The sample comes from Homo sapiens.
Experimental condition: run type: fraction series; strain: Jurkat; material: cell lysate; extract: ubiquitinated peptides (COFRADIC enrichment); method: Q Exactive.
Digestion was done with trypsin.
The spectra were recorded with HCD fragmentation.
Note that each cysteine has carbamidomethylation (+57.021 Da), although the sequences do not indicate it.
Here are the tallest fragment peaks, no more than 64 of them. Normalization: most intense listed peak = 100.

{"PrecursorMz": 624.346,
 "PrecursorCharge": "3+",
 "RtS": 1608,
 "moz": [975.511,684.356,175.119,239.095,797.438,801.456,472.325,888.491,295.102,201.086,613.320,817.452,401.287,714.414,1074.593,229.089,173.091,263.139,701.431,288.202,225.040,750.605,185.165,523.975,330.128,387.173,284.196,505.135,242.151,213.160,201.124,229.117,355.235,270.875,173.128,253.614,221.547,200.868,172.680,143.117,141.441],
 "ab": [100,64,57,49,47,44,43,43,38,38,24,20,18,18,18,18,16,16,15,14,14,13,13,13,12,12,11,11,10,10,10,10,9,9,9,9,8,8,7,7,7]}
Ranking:
1. AEELK[+42.0106]AIVSSSNQALLR, 0.80
2. [+42.0106]-AEELKAIVSSSNQALLR, 0.20
Localization is not certain.
Protein match: Serine/threonine-protein kinase ULK3 (ULK3, Q6PHR2) | Position in protein: 341-357 | Organism: Homo sapiens | Precursor neutral mass: 1870.016 Da
Fragment matches, assuming the first: {"y_1": 175.119, "y_2": 288.202, "y_3": 401.287, "y_4": 472.325, "y_7": 801.456, "y_8": 888.491, "y_9": 975.511, "y_10": 1074.593, "b_2": 201.086, "b_3": 330.128, "b_5": 613.320, "b_6": 684.356, "b_7": 797.438, "a_2": 173.091, "int(IV-CO)": 185.165, "int(IV)": 213.160, "int(K[+42.0106]A)": 242.151, "int(LK[+42.0106])": 284.196, "int(LK[+42.0106]A)": 355.235, "immonium K(ac)": 143.117}